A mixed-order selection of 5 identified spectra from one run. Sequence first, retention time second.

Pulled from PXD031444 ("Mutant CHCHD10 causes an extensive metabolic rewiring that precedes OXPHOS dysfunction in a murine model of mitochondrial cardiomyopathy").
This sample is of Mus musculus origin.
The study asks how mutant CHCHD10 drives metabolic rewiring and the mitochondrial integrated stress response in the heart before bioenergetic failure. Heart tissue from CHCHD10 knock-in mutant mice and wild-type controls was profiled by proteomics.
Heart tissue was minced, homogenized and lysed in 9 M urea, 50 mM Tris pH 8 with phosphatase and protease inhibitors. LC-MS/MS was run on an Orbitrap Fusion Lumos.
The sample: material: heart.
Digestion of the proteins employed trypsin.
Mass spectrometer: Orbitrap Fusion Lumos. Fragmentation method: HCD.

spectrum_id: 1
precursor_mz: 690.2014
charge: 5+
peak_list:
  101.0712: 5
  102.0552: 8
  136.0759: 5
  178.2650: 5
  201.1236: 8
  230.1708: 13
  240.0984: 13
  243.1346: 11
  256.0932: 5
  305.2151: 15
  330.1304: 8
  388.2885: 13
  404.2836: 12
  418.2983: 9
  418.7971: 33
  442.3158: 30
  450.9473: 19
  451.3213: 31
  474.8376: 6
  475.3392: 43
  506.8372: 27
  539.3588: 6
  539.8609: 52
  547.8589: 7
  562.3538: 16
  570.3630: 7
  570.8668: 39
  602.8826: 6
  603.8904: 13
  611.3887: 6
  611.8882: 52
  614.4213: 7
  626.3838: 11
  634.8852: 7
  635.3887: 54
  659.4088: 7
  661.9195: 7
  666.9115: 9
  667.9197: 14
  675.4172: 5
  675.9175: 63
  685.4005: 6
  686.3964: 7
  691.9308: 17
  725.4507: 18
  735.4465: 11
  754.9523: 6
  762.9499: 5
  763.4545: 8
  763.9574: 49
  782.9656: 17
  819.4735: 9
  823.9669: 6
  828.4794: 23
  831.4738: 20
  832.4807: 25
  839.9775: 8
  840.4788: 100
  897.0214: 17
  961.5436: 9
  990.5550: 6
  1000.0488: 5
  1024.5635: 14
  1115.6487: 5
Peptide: [+304.2071]-IK[+304.2071]LEQ[+0.9840]QVDDLEGSLEQEK[+304.2071]K[+304.2071] (confidence 90%); [+304.2071]-IK[+304.2071]LEQQ[+0.9840]VDDLEGSLEQEK[+304.2071]K[+304.2071] (confidence 5%)
The fragments leave the site open.
Explained peaks (first sequence): Q immonium (101.0712) | E immonium (102.0552) | cleaved tag (305.2151) | int. VDD (330.1304) | b(1) (418.2983) | y(2)²⁺ (442.3158) | y(1) (451.3213) | y(3)²⁺ (506.8372) | y(4)-NH3²⁺ (562.3538) | y(4)²⁺ (570.8668) | b(5)-NH3²⁺ (602.8826) | b(5)²⁺ (611.3887) | y(5)-H2O²⁺ (626.3838) | y(5)²⁺ (635.3887) | b(6)-NH3²⁺ (666.9115) | b(6)²⁺ (675.4172) | y(6)²⁺ (691.9308) | y(7)²⁺ (735.4465) | y(8)-H2O²⁺ (754.9523) | y(8)²⁺ (763.9574) | y(9)-H2O²⁺ (819.4735) | y(9)²⁺ (828.4794) | b(9)-NH3²⁺ (831.4738) | b(9)²⁺ (839.9775) | y(12)²⁺ (1000.0488) | b(13)-NH3²⁺ (1024.5635)
Retention time: 78.5 min

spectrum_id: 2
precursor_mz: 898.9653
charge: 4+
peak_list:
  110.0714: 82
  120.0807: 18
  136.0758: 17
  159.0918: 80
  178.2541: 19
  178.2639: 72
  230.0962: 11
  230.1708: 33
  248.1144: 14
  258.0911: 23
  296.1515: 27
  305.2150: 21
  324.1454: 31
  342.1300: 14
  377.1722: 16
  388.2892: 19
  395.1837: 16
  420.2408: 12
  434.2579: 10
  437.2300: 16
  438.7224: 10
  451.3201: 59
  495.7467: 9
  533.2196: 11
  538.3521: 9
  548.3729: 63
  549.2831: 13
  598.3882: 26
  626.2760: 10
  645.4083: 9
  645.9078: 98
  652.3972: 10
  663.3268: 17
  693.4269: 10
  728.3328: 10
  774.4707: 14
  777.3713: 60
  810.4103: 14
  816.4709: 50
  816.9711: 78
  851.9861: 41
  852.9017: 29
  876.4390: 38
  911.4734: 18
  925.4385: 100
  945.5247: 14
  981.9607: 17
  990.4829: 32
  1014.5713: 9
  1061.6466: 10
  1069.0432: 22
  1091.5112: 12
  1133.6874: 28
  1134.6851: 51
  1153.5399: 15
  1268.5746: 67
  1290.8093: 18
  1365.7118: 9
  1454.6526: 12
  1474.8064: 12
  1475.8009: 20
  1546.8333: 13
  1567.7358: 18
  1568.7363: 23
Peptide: [+304.2071]-EN[+0.9840]NNVNYDWIHWAPEDPYK[+304.2071]FK[+304.2071] (confidence 95%)
Explained peaks: H immonium (110.0714) | F immonium (120.0807) | Y immonium (136.0758) | W immonium (159.0918) | int. HW-CO (296.1515) | cleaved tag (305.2150) | int. HW (324.1454) | int. PED (342.1300) | int. HWA (395.1837) | b(1) (434.2579) | int. WIH (437.2300) | y(1) (451.3201) | b(2) (549.2831) | y(2) (598.3882) | y(5)²⁺ (645.9078) | b(3) (663.3268) | int. PYK[+304.2071] (693.4269) | b(4) (777.3713) | y(8)²⁺ (816.4709) | y(8)²⁺+i (816.9711) | y(9)²⁺ (851.9861) | b(11)²⁺ (852.9017) | b(5) (876.4390) | b(6) (990.4829) | b(7) (1153.5399) | b(8) (1268.5746) | y(5) (1290.8093) | b(9) (1454.6526) | b(10) (1567.7358) | b(10)+i (1568.7363)
Retention time: 84.1 min

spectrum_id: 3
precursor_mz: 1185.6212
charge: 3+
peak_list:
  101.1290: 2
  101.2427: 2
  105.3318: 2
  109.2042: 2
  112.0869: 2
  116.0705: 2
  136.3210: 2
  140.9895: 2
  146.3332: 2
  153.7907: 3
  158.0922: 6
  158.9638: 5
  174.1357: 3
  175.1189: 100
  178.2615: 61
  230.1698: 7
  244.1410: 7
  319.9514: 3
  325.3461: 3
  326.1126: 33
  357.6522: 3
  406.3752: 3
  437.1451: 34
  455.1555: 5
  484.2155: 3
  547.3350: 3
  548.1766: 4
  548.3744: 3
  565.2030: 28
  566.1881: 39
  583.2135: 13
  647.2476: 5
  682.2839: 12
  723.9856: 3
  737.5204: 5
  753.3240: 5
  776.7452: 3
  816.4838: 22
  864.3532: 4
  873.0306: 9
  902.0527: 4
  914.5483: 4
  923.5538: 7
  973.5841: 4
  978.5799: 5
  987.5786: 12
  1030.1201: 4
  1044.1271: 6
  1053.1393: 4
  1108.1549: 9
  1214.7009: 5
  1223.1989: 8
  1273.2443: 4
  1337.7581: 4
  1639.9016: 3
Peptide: [+304.2071]-K[+304.2071]K[+304.2071]MESDLTQLQTEVEEAVQEC[+47.9847]R (confidence 90%)
Explained peaks: R-NH3 immonium (112.0869) | y(1)-NH3 (158.0922) | y(1) (175.1189) | y(2) (326.1126) | y(3)-H2O (437.1451) | y(3) (455.1555) | y(4)-H2O (565.2030) | y(4)-NH3 (566.1881) | y(4) (583.2135) | y(5) (682.2839) | b(1) (737.5204) | y(6) (753.3240) | b(6)²⁺ (816.4838) | y(7)-H2O (864.3532) | b(7)²⁺ (873.0306) | b(8)-H2O²⁺ (914.5483) | b(8)²⁺ (923.5538) | b(9)-H2O²⁺ (978.5799) | b(9)²⁺ (987.5786) | b(10)²⁺ (1044.1271) | b(11)²⁺ (1108.1549) | b(13)-NH3²⁺ (1214.7009) | b(13)²⁺ (1223.1989)
Retention time: 89.2 min

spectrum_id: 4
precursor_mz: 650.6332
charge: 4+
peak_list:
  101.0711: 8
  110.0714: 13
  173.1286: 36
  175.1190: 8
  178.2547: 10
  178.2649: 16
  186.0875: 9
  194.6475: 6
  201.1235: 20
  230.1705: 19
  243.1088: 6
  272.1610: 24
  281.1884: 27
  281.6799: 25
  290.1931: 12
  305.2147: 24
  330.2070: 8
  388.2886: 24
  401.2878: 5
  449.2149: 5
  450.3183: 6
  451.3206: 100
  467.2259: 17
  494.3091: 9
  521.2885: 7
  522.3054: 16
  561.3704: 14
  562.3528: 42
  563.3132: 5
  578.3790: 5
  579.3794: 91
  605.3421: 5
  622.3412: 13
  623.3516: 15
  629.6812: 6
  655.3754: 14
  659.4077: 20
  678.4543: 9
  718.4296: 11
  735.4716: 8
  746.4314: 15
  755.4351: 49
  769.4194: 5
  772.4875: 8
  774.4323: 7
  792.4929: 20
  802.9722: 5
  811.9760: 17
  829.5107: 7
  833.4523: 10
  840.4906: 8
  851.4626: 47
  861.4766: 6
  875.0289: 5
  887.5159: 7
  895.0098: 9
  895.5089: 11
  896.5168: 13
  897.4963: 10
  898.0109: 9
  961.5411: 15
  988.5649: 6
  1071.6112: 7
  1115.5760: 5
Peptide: TVAIHTLDPEK[+304.2071]LGQGGVQK[+304.2071] (confidence 99%)
Explained peaks: Q immonium (101.0711) | H immonium (110.0714) | a(2) (173.1286) | int. GQ (186.0875) | b(2) (201.1235) | int. GQG (243.1088) | b(3) (272.1610) | y(2)-NH3²⁺ (281.6799) | y(2)²⁺ (290.1931) | cleaved tag (305.2147) | y(1) (451.3206) | int. HTLD (467.2259) | a(5) (494.3091) | b(5) (522.3054) | y(2)-H2O (561.3704) | y(2)-NH3 (562.3528) | y(2) (579.3794) | b(6)-H2O (605.3421) | b(6) (623.3516) | int. PEK[+304.2071] (659.4077) | y(3) (678.4543) | b(7)-H2O (718.4296) | y(4) (735.4716) | b(11)-H2O²⁺ (746.4314) | b(11)²⁺ (755.4351) | int. PEK[+304.2071]L (772.4875) | int. DPEK[+304.2071] (774.4323) | y(5) (792.4929) | b(12)-H2O²⁺ (802.9722) | b(12)²⁺ (811.9760) | int. PEK[+304.2071]LG (829.5107) | b(8)-H2O (833.4523) | b(13)²⁺ (840.4906) | b(8) (851.4626) | y(11)²⁺ (875.0289) | b(14)-H2O²⁺ (895.5089) | b(16)²⁺ (961.5411)
Retention time: 50.6 min

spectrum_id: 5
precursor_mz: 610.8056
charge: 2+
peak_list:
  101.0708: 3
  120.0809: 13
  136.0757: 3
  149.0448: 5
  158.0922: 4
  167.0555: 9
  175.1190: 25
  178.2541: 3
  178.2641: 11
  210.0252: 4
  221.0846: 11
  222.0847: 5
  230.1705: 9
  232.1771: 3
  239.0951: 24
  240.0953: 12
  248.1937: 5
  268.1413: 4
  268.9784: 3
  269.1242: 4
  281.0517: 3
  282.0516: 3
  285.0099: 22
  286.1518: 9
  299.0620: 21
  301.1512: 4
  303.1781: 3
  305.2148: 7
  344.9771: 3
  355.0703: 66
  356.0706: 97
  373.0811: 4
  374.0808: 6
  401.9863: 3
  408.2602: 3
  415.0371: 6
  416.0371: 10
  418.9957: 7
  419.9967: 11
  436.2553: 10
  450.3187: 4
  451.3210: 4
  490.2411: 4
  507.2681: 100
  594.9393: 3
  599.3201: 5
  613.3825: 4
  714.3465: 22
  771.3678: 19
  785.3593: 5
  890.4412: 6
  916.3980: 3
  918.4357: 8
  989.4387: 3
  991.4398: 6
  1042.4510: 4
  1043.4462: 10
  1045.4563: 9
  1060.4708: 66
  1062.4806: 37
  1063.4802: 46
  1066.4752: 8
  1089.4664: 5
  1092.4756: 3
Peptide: [+304.2071]-MYDGFQR (confidence 99%)
Explained peaks: Q immonium (101.0708) | F immonium (120.0809) | Y immonium (136.0757) | y(1)-NH3 (158.0922) | y(1) (175.1190) | y(2)-NH3 (286.1518) | y(2) (303.1781) | cleaved tag (305.2148) | a(1) (408.2602) | b(1) (436.2553) | y(4)-NH3 (490.2411) | y(4) (507.2681) | b(2) (599.3201) | b(3) (714.3465) | b(4) (771.3678) | y(6) (785.3593) | a(5) (890.4412) | b(5) (918.4357)
Retention time: 37.9 min